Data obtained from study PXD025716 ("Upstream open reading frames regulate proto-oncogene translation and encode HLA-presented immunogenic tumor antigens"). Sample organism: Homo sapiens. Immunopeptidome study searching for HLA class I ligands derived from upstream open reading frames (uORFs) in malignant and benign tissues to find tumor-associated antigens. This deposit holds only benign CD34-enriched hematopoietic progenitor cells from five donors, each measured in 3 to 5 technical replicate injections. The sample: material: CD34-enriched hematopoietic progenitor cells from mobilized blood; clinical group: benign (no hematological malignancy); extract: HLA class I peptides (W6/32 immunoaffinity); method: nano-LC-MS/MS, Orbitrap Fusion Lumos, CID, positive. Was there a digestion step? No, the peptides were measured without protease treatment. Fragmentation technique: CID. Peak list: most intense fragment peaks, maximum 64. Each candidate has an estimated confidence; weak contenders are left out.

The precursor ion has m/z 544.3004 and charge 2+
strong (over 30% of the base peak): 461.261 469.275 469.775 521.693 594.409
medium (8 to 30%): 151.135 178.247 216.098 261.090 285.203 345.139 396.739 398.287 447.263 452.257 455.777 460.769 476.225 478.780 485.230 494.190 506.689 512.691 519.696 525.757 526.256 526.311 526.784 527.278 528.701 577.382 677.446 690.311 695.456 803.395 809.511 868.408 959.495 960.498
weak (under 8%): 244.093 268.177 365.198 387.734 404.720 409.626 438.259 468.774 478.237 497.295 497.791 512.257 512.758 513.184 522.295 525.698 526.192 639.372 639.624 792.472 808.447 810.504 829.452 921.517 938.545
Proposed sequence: KRLPVTNEM
Match confidence: 0.99
Mods: none
Intensity explained: 46%
Bonds covered: 6 of 8
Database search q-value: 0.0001
Taxon: Homo sapiens
Observed mass: 1086.586 Da
Fragment ions: 216.098 -> internal TN, 244.093 -> internal NE, 261.090 -> y2-H2O+, 268.177 -> b2-NH3+, 285.203 -> b2+, 345.139 -> internal TNE, 396.739 -> b7-NH3++, 398.287 -> b3+, 460.769 -> b8-H2O++, 461.261 -> b8-NH3++, 469.775 -> b8++, 494.190 -> y4+, 577.382 -> b5-NH3+, 594.409 -> b5+, 677.446 -> b6-H2O+, 690.311 -> y6+, 695.456 -> b6+, 792.472 -> b7-NH3+, 803.395 -> y7+, 921.517 -> b8-NH3+, 938.545 -> b8+, 959.495 -> y8+, 960.498 -> y8+ isotope